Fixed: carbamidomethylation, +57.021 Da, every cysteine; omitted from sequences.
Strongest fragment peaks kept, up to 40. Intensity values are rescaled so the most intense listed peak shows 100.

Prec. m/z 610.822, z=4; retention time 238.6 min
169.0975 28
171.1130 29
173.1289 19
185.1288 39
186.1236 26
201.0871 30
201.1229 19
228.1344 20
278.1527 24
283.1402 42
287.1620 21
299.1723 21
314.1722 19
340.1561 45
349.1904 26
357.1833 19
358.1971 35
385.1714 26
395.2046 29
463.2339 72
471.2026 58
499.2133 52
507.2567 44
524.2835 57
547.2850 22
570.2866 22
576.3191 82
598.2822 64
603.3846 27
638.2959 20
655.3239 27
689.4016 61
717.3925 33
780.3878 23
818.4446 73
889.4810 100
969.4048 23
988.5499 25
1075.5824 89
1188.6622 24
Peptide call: LAPANGMPTGENVISVAELINAMK
Match confidence: very strong, 99%
Molecular formula: C105H178N28O34S2; Monoisotopic mass: 2439.2502 Da; Intensity explained: 79%; Protein match: Mitochondrial proton/calcium exchanger protein (LETM1, O95202); Taxon: Homo sapiens; Order taken from the database: L1-A2, P3-G6, P8-V13, M23-K24
Labelled peaks: 169.0975 internal AP, 171.1130 internal VA, 173.1289 internal IS-28, 185.1288 b(2), 201.0871 internal AE, 201.1229 internal IS, 228.1344 internal IN, 278.1527 y(2), 283.1402 internal PAN, 299.1723 internal INA, 314.1722 internal AEL, 349.1904 y(3), 385.1714 internal PTGE, 463.2339 y(4), 471.2026 internal PANGM, 499.2133 internal PTGEN, 507.2567 b(6)-17, 524.2835 b(6), 576.3191 y(5), 598.2822 internal PTGENV, 638.2959 b(7)-17, 655.3239 b(7), 689.4016 y(6), 818.4446 y(7), 889.4810 y(8), 988.5499 y(9), 1075.5824 y(10), 1188.6622 y(11)

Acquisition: Source species: Homo sapiens. The sample: material: cell line; strain: OVCAR5. Enzymatic digestion was performed using trypsin. For these spectra the fragmentation method was HCD.